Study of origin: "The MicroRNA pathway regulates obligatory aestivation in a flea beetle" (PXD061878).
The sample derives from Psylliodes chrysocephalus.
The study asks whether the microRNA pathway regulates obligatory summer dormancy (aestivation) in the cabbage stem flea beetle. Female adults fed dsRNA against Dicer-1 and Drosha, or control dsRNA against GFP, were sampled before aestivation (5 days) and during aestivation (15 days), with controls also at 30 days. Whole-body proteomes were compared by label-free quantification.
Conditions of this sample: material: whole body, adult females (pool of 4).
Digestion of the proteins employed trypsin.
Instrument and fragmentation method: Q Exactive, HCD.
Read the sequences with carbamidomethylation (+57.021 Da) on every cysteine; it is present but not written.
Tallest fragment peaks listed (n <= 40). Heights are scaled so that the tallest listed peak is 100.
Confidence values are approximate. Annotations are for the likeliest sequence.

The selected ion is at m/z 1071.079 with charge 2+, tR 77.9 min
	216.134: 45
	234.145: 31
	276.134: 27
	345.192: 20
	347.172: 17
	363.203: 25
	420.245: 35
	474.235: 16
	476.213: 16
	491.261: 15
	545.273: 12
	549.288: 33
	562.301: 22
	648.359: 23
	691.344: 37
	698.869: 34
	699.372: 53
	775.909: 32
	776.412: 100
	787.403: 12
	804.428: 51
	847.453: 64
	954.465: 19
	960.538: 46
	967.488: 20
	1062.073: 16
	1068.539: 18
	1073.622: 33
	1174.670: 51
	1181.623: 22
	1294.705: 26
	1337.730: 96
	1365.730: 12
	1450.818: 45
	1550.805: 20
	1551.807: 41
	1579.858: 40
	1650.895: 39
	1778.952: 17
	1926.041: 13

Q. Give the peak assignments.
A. 234.145 is y2 | 420.245 is y4 | 549.288 is y5 | 648.359 is y6 | 776.412 is y7 | 847.453 is y8 | 960.538 is y9 | 1073.622 is y10 | 1174.670 is y11 | 1337.730 is y12 | 1450.818 is y13 | 1579.858 is y14 | 1650.895 is y15 | 1778.952 is y16 | 216.134 is b2 | 363.203 is b3 | 491.261 is b4 | 562.301 is b5 | 691.344 is b6 | 804.428 is b7 | 967.488 is b8 | 1068.539 is b9 | 1181.623 is b10 | 1294.705 is b11 | 345.192 is b3-H2O | 474.235 is b4-NH3 | 545.273 is b5-NH3 | 787.403 is b7-NH3 | 1062.073 is precursor-H2O(2+) | 276.134 is FQ internal | 347.172 is FQA internal | 476.213 is FQAE internal

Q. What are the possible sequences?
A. SKFQAEIYTLIAQVESVSK - very strong, 99%

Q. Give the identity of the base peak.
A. m/z 776.412 is assigned as y7, that is, the last 7 residues (QVESVSK), charge 1+.

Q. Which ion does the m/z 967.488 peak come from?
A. Peak at m/z 967.488, assigned b8: the first 8 residues (SKFQAEIY), charge 1+.